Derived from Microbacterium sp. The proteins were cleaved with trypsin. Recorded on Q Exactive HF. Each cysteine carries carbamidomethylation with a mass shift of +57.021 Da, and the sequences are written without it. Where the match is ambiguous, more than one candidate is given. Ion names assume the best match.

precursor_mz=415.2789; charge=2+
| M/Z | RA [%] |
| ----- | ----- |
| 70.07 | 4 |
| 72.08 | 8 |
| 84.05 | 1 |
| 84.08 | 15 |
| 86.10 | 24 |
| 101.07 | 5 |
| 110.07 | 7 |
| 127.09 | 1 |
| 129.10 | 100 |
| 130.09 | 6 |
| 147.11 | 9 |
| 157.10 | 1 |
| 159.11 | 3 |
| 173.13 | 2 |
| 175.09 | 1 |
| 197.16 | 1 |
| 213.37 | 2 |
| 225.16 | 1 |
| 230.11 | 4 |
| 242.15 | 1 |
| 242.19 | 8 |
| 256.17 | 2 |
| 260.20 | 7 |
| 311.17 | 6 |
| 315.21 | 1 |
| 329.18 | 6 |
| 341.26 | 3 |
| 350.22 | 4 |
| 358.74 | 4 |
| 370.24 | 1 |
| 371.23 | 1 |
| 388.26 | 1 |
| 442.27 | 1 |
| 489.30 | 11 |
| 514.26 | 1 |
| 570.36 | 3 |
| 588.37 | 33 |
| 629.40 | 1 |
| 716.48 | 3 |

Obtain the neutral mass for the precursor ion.
Mass (neutral) 828.543 Da, computed as (m/z − 1.00728) × 2.

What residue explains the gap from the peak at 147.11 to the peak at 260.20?
The peaks are 113.09 apart, matching leucine or isoleucine (L/I) with residue mass 113.08.

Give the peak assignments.
y1 147.11; y2 260.20; y3 388.26; y4 489.30; y5 588.37; y6(2+) 358.74; b2 242.19; b3 341.26; b5 570.36; y1-H2O 129.10; y1-NH3 130.09; y3-NH3 371.23; y6-NH3(2+) 350.22; b2-NH3 225.16; TQ internal 230.11; QI internal 242.15; VTQ-H2O internal 311.17; VTQ internal 329.18; VTQI internal 442.27; Imm-V 72.08; Imm-Q-NH3 84.05; Imm-K-NH3 84.08; Imm-L/I 86.10; Imm-Q 101.07

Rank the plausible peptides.
LKVTQIK
Assignment confidence: 99%

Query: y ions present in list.
y1, y2, y3, y4, y5 and y6.

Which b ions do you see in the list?
b2, b3 and b5.

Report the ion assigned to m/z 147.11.
The ion observed at m/z 147.11 is y1. It represents the last residue (K), charge 1+.